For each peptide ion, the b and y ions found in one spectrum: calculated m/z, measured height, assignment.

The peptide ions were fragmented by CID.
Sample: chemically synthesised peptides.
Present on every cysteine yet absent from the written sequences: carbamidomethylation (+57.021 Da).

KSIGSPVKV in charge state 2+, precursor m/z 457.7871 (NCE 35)
216.134:4(b2)  246.181:21(y2)  265.171:4(y5++)  293.682:3(y6++)  329.218:4(b3)
345.250:4(y3)  386.240:3(b4)  399.248:19(b8++)  442.302:15(y4)  473.272:5(b5)
529.334:4(y5)  586.356:16(y6)  669.393:100(b7)  699.440:16(y7)  786.472:67(y8)
797.488:17(b8)

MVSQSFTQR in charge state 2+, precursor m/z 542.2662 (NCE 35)
175.119:3(y1)  231.116:23(b2)  303.178:5(y2)  318.148:6(b3)  383.696:1(y6++)
404.225:16(y3)  427.212:25(y7++)  446.207:7(b4)  476.746:5(y8++)  533.239:74(b5)
551.294:14(y4)  638.326:31(y5)  680.307:5(b6)  766.384:12(y6)  781.355:2(b7)
853.416:100(y7)  909.413:3(b8)  952.485:4(y8)

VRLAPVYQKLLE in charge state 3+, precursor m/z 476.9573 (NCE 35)
148.060:5(y1)  185.134:1(b3++)  261.145:5(y2)  269.179:17(b5++)  315.695:4(y5++)
318.713:12(b6++)  369.261:1(b3)  374.229:2(y3)  397.226:24(y6++)  400.245:28(b7++)
440.298:10(b4)  446.761:5(y7++)  464.274:7(b8++)  495.287:4(y8++)  502.324:10(y4)
528.322:4(b9++)  530.805:1(y9++)  537.351:5(b5)  584.864:25(b10++)  587.348:3(y10++)
630.382:19(y5)  636.419:25(b6)  641.406:100(b11++)  665.398:3(y11++)  793.445:17(y6)
799.482:3(b7)  927.541:1(b8)

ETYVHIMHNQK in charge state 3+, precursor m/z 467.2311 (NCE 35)
454.232:100(y7++)  503.766:40(y8++)  585.298:60(y9++)  627.290:40(b10++)

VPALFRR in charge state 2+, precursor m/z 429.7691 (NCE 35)
175.119:14(y1)  197.128:4(b2)  268.166:3(b3)  296.190:3(y4++)  331.220:1(y2)
331.708:8(y5++)  380.235:100(y6++)  381.250:3(b4)  478.288:6(y3)  591.373:5(y4)
662.410:7(y5)  684.419:15(b6)  759.462:2(y6)

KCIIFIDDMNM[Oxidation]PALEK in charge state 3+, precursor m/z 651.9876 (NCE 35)
258.154:9(b4++)  276.155:22(y2)  279.168:3(y5++)  352.686:6(y6++)  388.230:5(b6++)
389.239:15(y3)  402.217:3(b3)  409.707:20(y7++)  445.744:4(b7++)  460.277:2(y4)
475.228:10(y8++)  503.257:10(b8++)  515.301:18(b4)  532.741:13(y9++)  557.329:100(y5)
568.778:16(b9++)  590.255:17(y10++)  625.799:21(b10++)  646.797:3(y11++)  662.369:19(b5)
699.317:100(b11++)  704.365:23(y6)  720.331:14(y12++)  775.453:21(b6)  776.873:13(y13++)
783.362:25(b13++)  818.408:46(y7)  833.415:11(y14++)  839.904:67(b14++)  890.480:13(b7)
904.425:68(b15++)  949.448:8(y8)  1005.507:14(b8)  1064.475:3(y9)  1136.548:7(b9)
1179.502:6(y10)  1250.591:3(b10)

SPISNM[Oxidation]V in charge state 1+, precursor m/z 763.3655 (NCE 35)
265.122:16(y2)  298.176:14(b3)  379.165:21(y3)  385.208:19(b4)  466.197:59(y4)
499.251:26(b5)  579.281:29(y5)  646.286:100(b6)  676.333:11(y6)

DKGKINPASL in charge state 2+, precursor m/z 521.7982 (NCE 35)
219.134:32(y2)  244.129:11(b2)  271.668:1(b5++)  290.171:2(y3)  301.151:3(b3)
371.727:2(y7++)  377.216:4(b7++)  387.224:47(y4)  400.237:7(y8++)  412.735:92(b8++)
429.246:23(b4)  456.251:87(b9++)  464.285:83(y9++)  501.267:22(y5)  542.330:17(b5)
614.351:6(y6)  656.373:59(b6)  742.446:6(y7)  753.425:5(b7)  799.467:100(y8)
824.462:73(b8)  911.495:7(b9)

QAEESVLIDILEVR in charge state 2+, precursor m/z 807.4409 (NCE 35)
274.187:10(y2)  329.146:3(b3)  403.230:31(y3)  458.188:5(b4)  516.314:29(y4)
545.220:2(b5)  629.398:21(y5)  644.289:12(b6)  744.425:95(y6)  757.373:17(b7)
857.509:60(y7)  870.457:14(b8)  970.593:100(y8)  985.484:9(b9)  1069.662:17(y9)
1098.568:10(b10)  1156.694:19(y10)  1211.652:17(b11)  1285.736:10(y11)  1340.694:7(b12)
1414.779:9(y12)  1439.763:3(b13)

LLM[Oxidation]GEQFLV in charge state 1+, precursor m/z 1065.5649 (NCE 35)
374.211:2(b3)  506.297:3(y4)  560.275:5(b5)  688.333:16(b6)  835.402:54(b7)
839.397:9(y7)  948.486:100(b8)

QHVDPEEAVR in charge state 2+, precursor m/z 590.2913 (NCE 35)
175.119:3(y1)  266.125:8(b2)  274.187:3(y2)  289.140:5(b5++)  345.224:10(y3)
365.193:8(b3)  453.701:3(b8++)  474.267:5(y4)  480.220:19(b4)  526.262:19(y9++)
577.273:5(b5)  700.362:100(y6)  815.389:56(y7)  835.358:3(b7)  914.458:40(y8)
1005.464:3(b9)

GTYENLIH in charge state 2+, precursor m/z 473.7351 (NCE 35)
156.077:8(y1)  159.076:10(b2)  269.161:12(y2)  322.140:3(b3)  382.245:8(y3)
394.701:100(y6++)  445.224:16(y7++)  451.182:22(b4)  496.288:28(y4)  565.225:2(b5)
625.330:30(y5)  678.309:4(b6)  788.394:48(y6)  791.393:3(b7)

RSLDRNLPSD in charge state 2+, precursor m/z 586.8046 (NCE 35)
314.680:9(b5++)  318.130:26(y3)  357.224:9(b3)  371.701:30(b6++)  428.243:43(b7++)
431.214:4(y4)  472.251:100(b4)  476.770:4(b8++)  520.286:35(b9++)  628.353:4(b5)
701.358:96(y6)  929.469:4(y8)  1016.501:22(y9)